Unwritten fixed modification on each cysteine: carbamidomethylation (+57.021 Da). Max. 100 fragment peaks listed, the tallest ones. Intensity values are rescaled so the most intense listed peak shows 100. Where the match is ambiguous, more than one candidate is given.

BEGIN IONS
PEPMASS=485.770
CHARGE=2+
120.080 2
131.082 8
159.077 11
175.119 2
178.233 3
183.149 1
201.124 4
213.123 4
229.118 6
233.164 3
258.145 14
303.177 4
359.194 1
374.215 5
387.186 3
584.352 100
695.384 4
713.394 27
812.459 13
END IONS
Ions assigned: 131.082 [a2] | 159.077 [b2] | 175.119 [y1] | 201.124 [int VE-CO] | 229.118 [int VE] | 258.145 [b3] | 303.177 [y3] | 359.194 [a4] | 374.215 [y4] | 387.186 [b4] | 584.352 [y6] | 695.384 [y7-H2O] | 713.394 [y7] | 812.459 [y8]
Top candidate: SAVEPLAGAR [confident]
Mods: none
Matched intensity: 94%
Backbone bonds with an ion: 6 of 9
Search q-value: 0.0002
Protein: Kinesin-like protein KIF13A isoform X1 (LOC113501815, A0A7E5WDX4)
Position in protein: 1815-1824
Species: Trichoplusia ni

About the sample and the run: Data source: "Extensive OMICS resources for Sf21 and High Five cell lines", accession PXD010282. Species in the dataset: Spodoptera frugiperda and Trichoplusia ni. Experimental condition: strain: High Five; material: cells; extract: tryptic peptides, high pH reversed-phase prefractionated; method: MaxQuant Andromeda peak list, HCD FTMS. Digestion enzyme: trypsin. Multiply charged fragments may be listed at their singly charged m/z, since the data were charge-deconvoluted.